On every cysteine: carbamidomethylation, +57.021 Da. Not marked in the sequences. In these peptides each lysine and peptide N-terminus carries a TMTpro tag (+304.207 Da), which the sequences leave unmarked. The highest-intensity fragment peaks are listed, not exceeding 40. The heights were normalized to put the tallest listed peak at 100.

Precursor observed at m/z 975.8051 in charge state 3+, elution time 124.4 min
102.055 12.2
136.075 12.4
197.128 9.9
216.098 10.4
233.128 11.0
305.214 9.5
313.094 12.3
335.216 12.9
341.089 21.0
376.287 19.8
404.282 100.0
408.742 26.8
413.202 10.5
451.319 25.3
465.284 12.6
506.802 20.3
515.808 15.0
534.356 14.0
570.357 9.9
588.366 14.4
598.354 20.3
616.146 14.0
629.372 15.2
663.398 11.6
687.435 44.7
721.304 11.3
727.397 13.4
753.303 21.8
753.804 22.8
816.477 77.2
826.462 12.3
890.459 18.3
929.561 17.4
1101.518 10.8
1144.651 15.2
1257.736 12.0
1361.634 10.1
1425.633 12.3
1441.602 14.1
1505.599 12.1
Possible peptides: {"VPSVELTNLYPY[Phospho]CDYEM[Oxidation]K": "90%", "VPSVELTNLY[Phospho]PYCDYEM[Oxidation]K": "5%"}
Localization is not certain.
Chemical formula: C116[13C]14H200N23[15N]4O42PS2 | Calculated monoisotopic mass: 2924.3874 Da | Intensity explained: 81% | Taxon: Homo sapiens | Precursor neutral mass: 2924.393 Da
Labelled peaks, taking the likeliest candidate: 404.282 b1+, 816.477 b5+, 687.435 b4+, 451.319 y1+, 753.804 y8++ M+1, 753.303 y8++, 341.089 internal PY[Phospho], 598.354 y2+, 376.287 a1+, 890.459 y4+, 929.561 b6+, 1144.651 b8+, 588.366 b3+, 1441.602 y8-CH4SO+, 534.356 y2-CH4SO+, 616.146 internal PY[Phospho]CD, 727.397 y3+, 136.075 imm. Y, 313.094 internal PY[Phospho]-CO, 826.462 y4-CH4SO+, 102.055 imm. E, 1505.599 y8+, 1257.736 b9+, 663.398 y3-CH4SO+, 721.304 y8-CH4SO++, 1101.518 y6-CH4SO+, 413.202 internal PSVE, 216.098 internal TN, 570.357 b3-H2O+, 305.214 intact tag

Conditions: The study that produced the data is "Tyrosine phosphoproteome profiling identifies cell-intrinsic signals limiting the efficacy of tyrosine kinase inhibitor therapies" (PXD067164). Species of origin: Homo sapiens. Conditions of this sample: material: cultured cancer cells; medium: RPMI-1640 with 10% FBS; extract: phosphotyrosine peptide immunoprecipitation then Fe-NTA enrichment. Digestion: trypsin. MS instrument: Orbitrap Exploris 480 | fragmentation: HCD.